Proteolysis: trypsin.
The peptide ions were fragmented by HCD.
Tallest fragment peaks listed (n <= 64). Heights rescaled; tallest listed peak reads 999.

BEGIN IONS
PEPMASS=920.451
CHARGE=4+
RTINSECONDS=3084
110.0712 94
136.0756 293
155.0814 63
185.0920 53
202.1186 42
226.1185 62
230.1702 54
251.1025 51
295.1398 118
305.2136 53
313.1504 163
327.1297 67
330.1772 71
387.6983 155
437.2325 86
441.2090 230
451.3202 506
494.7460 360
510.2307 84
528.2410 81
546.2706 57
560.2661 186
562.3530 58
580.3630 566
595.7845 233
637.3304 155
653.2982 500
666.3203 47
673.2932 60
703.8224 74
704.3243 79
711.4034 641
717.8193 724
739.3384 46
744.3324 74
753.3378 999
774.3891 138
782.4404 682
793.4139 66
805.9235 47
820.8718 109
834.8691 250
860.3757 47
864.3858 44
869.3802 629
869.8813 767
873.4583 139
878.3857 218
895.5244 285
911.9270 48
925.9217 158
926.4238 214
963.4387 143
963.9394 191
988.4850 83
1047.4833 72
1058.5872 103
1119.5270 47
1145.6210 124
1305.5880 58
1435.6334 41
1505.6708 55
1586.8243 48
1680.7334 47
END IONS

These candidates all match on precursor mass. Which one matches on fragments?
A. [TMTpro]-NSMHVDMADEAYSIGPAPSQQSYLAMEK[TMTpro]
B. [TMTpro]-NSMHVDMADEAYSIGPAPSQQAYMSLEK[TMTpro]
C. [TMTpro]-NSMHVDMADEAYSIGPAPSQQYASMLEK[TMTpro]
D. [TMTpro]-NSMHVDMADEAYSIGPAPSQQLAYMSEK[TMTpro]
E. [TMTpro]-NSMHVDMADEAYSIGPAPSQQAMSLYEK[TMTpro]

It's A: [TMTpro]-NSMHVDMADEAYSIGPAPSQQSYLAMEK[TMTpro]. Matches among the b and y ions: 27 for A, 23 for B, 23 for C, 23 for D and 23 for E.

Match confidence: 99%
Ions assigned: 451.3202 y1, 580.3630 y2, 711.4034 y3, 782.4404 y4, 895.5244 y5, 1058.5872 y6, 1145.6210 y7, 793.4139 y11++, 637.3304 b3, 774.3891 b4, 387.6983 b4++, 873.4583 b5, 437.2325 b5++, 988.4850 b6, 494.7460 b6++, 1119.5270 b7, 560.2661 b7++, 595.7845 b8++, 1305.5880 b9, 653.2982 b9++, 717.8193 b10++, 1505.6708 b11, 753.3378 b11++, 834.8691 b12++, 878.3857 b13++, 963.4387 b15++, 1047.4833 b17++, 562.3530 y2-H2O, 744.3324 b11-H2O++, 869.3802 b13-H2O++, 925.9217 b14-H2O++, 155.0814 internal-GP, 185.0920 internal-PS, 226.1185 internal-GPA, 251.1025 internal-YS, 295.1398 internal-PSQ-H2O, 313.1504 internal-PSQ, 441.2090 internal-PSQQ, 528.2410 internal-PSQQS, 110.0712 Imm-H, 136.0756 Imm-Y, 305.2136 cleaved tag, 869.8813 b13-H2O++ isotope, 926.4238 b14-H2O++ isotope, 963.9394 b15++ isotope